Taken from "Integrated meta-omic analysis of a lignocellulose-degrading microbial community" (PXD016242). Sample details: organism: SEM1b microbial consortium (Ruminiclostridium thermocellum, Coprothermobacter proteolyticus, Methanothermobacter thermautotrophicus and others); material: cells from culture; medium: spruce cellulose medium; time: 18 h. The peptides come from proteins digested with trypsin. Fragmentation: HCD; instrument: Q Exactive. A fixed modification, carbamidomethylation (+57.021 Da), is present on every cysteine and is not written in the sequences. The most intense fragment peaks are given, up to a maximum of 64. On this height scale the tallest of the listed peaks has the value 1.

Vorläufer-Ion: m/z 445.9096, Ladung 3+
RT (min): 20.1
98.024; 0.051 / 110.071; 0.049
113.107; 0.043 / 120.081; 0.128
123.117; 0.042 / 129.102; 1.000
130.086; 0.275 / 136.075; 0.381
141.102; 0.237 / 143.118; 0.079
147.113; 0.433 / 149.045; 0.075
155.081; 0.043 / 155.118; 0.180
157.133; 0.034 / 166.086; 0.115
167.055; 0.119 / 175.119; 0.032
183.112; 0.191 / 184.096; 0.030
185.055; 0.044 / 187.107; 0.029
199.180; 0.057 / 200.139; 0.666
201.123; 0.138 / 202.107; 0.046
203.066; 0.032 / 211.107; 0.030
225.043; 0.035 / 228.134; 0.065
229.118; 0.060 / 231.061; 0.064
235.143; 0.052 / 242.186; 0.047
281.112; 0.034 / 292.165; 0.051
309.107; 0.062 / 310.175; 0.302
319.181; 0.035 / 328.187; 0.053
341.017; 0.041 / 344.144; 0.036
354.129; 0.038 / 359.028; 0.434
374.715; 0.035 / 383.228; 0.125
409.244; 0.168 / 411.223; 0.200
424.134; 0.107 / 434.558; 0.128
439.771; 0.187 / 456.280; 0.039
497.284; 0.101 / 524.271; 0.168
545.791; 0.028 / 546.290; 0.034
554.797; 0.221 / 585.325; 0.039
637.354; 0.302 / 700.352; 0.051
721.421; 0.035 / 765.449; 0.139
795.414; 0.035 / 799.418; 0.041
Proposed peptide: NIDDLKLDVYK
ID confidence: near certain, 99%
Molecular formula: C60H98N14O20
Theoretical neutral mass: 1334.7082 Da
Mass error: -0.9 ppm
Bond coverage: 9 of 10
From protein: Outer membrane efflux protein (Cthe_1764, A3DGA6)
Stretches of unproven order: N1-I2
Assignments:
* 129.102 = y_1-H2O
* 200.139 = a_2
* 147.113 = y_1
* 136.075 = immonium Y
* 310.175 = y_2
* 637.354 = y_5
* 130.086 = y_1-NH3
* 554.797 = y_9++
* 439.771 = y_7++
* 524.271 = y_4
* 409.244 = y_3
* 765.449 = y_6
* 201.123 = int. ID-CO
* 383.228 = y_6++
* 497.284 = y_8++
* 228.134 = b_2
* 231.061 = int. DD
* 229.118 = int. ID
* 328.187 = int. LDV
* 292.165 = y_2-H2O
* 242.186 = int. LK
* 456.280 = int. KLDV
* 344.144 = int. IDD
* 319.181 = y_5++
* 374.715 = y_6-NH3++
* 546.290 = y_9-H2O++ isotope
* 203.066 = int. DD-CO
* 211.107 = b_2-NH3
* 545.791 = y_9-H2O++